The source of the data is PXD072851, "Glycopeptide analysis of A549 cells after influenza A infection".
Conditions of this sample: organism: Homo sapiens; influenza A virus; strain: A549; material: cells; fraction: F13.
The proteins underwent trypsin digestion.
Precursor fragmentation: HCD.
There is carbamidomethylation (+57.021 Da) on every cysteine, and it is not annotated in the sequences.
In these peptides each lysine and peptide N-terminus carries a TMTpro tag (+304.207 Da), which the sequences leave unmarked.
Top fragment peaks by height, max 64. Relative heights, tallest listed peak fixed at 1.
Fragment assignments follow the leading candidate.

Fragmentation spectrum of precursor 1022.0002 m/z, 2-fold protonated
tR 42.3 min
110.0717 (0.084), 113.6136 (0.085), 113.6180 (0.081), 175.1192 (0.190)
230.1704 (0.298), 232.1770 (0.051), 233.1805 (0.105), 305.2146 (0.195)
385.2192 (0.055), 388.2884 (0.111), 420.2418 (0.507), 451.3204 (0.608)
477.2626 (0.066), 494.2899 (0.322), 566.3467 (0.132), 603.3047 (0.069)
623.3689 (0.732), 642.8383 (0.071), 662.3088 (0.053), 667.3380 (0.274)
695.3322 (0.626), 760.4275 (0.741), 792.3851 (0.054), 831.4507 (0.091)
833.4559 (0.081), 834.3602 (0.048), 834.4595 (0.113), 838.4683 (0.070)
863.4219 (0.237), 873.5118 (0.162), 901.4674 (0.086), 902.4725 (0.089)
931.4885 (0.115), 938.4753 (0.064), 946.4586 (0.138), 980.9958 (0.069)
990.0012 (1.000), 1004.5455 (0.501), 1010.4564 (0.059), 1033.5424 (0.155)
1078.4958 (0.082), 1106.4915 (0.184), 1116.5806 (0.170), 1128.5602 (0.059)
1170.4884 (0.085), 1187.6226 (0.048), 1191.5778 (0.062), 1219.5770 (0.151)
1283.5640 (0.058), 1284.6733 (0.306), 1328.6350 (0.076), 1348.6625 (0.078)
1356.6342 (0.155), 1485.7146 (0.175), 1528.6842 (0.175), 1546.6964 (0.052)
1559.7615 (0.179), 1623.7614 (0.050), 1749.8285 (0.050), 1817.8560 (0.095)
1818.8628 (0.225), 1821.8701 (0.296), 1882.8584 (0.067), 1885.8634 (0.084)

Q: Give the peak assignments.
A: 990.0012 p-CH4SO^2 | 760.4275 y4 | 623.3689 y3 | 695.3322 b3 | 451.3204 y1 | 420.2418 b1 | 1284.6733 y9-CH4SO | 667.3380 a3 | 863.4219 b5 | 305.2146 whole tag | 1106.4915 b7-CH4SO | 1559.7615 y11-CH4SO | 1528.6842 b11-CH4SO | 1116.5806 y7-CH4SO | 873.5118 y5 | 1033.5424 y6 | 1356.6342 b9-CH4SO | 1219.5770 b8-CH4SO | 946.4586 b6-CH4SO | 566.3467 y2 | 1170.4884 b7 | 110.0717 imm. H | 1348.6625 y9 | 477.2626 b2 | 1010.4564 b6 | 1283.5640 b8 | 792.3851 b4 | 1623.7614 y11 | 1187.6226 y8-CH4SO

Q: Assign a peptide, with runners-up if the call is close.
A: DGW(diox)PAM(ox)CIHGDK
How sure: 90%

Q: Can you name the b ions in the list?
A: b1, b2, b3, b4, b5, b6, b7 and b8.

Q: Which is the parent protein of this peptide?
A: Probable ATP-dependent RNA helicase DDX17 (DDX17, Q92841, Homo sapiens), residues 441 to 452.

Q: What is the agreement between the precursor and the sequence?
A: The calculated m/z comes out at 1021.9996, for an error of +0.6 ppm.

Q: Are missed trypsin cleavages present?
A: Missed cleavages: none.